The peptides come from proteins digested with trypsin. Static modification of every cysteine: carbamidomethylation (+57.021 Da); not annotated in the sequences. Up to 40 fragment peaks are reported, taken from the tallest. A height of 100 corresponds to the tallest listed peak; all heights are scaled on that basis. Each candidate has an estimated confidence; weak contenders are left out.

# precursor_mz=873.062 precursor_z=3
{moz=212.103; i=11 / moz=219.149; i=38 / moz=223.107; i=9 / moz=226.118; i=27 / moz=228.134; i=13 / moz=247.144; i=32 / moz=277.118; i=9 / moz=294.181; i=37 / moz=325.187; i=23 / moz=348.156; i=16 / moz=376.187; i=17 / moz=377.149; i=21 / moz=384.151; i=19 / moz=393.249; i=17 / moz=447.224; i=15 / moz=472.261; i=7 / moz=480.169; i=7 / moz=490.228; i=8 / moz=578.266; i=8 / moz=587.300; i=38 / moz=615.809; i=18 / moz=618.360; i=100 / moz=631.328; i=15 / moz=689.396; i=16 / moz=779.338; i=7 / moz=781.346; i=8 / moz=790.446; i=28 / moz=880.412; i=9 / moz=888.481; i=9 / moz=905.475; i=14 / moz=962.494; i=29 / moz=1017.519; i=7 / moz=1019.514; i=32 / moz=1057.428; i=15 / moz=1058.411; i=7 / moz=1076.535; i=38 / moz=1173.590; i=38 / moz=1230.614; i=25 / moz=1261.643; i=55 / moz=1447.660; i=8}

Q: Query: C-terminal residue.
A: K = lysine.

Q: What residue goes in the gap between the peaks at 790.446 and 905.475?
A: The spacing comes out at 115.029. That corresponds to aspartate (D), residue mass 115.027.

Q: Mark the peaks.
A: y2 294.18, y3 393.25, y5 618.36, y6 689.40, y7 790.45, y8 905.48, y9 962.49, y10 1019.51, y11 1076.54, y12 1173.59, y12++ 587.30, y13 1230.61, y13++ 615.81, y15 1447.66, b2 247.14, b3 376.19, b4 447.22, b5 578.27, b7 779.34, b9 1057.43, a2 219.15, int(GPG) 212.10, int(PQ) 226.12, int(QV) 228.13, int(FE) 277.12, int(PQV) 325.19, int(FEA) 348.16, int(PGGGD) 384.15, int(NSYD) 480.17

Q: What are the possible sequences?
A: VFEAMNSYDLGCGPGGGDTAPQVFK - confident, 99%

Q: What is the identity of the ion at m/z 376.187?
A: Ion: b3. m/z: 376.187. Corresponds to the first 3 residues (VFE), charge 1+.

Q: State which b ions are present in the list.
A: b2, b3, b4, b5, b7 and b9.

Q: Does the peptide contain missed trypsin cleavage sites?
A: No missed cleavages.